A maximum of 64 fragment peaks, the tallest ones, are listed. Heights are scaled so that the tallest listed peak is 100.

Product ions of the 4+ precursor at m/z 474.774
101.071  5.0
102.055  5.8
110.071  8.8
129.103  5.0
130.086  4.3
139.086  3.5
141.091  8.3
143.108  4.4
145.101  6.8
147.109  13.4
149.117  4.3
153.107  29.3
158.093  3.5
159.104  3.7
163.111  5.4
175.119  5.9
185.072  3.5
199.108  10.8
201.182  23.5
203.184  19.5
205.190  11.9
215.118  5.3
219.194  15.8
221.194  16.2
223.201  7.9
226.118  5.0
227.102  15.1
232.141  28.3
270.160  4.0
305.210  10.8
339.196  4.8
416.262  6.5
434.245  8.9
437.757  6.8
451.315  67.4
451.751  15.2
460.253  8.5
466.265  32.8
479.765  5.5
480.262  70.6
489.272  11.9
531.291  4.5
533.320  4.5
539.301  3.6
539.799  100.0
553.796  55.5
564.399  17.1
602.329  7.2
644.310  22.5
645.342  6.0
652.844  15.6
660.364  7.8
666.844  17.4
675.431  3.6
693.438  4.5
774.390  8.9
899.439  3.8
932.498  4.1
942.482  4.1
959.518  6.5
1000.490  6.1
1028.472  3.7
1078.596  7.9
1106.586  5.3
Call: (+304.21)-ESRPQGFPELK(+304.21)
Estimated probability: 99%
Other possibilities: -
Mods: an iTRAQ 8-plex tag on the N-terminus and an iTRAQ 8-plex tag on K11
Molecular formula: C71[13C]14H138N22[15N]2O24
Calculated mass: 1895.0726 Da
Explained intensity: 37%
Cleavages seen: 7 of 10
Neutral mass: 1895.067 Da
Fragment assignments: {"101.071": "Imm-Q", "102.055": "Imm-E", "305.210": "tag ion", "339.196": "b3 2+", "451.315": "y1", "451.751": "b5 2+", "480.262": "b6 2+", "553.796": "b7 2+", "564.399": "y2", "602.329": "b8 2+", "660.364": "b3-NH3", "666.844": "b9 2+", "675.431": "y3-H2O", "693.438": "y3", "942.482": "b6-NH3", "959.518": "b6", "1078.596": "a7", "1106.586": "b7"}

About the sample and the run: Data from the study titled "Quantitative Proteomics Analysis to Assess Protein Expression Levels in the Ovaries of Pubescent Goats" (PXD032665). The sample comes from Capra hircus. The sample: strain: Anhui white goat; material: ovary; itraq mix: prepubertal and pubertal ovaries. The protease used was trypsin. Instrument of acquisition: Q Exactive HF.